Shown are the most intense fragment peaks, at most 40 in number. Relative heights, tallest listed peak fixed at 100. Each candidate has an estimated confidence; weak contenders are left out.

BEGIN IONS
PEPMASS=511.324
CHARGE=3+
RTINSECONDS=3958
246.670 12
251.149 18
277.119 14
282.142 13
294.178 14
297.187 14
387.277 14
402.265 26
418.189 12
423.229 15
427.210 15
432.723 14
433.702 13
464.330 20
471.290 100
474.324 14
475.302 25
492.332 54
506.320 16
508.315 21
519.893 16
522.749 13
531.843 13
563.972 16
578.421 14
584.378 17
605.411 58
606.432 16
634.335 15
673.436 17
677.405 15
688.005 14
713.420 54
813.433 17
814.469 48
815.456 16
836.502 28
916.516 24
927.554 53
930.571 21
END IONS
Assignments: y4 = 471.290, y5 +L = 584.378, y6 +E = 713.420, y7 +T = 814.469, y8 +I = 927.554, b4 = 492.332, b4^2+ = 246.670, b5 +I = 605.411, b4-H2O = 474.324, b4-NH3 = 475.302, b8-H2O = 930.571, internal LH = 251.149
Interpretation: KLLHIITELPNIK
Estimated confidence: 99%
Other possibilities: none close
Chemical formula: C72H126N18O18; Calculated mass: 1530.9497 Da; Bond coverage: 6 of 12

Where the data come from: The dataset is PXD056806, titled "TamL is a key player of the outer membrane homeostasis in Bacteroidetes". Sample: Flavobacterium johnsoniae. Sample details: medium: CYE medium. Cleavage enzyme: trypsin. Data were collected on timsTOF Pro.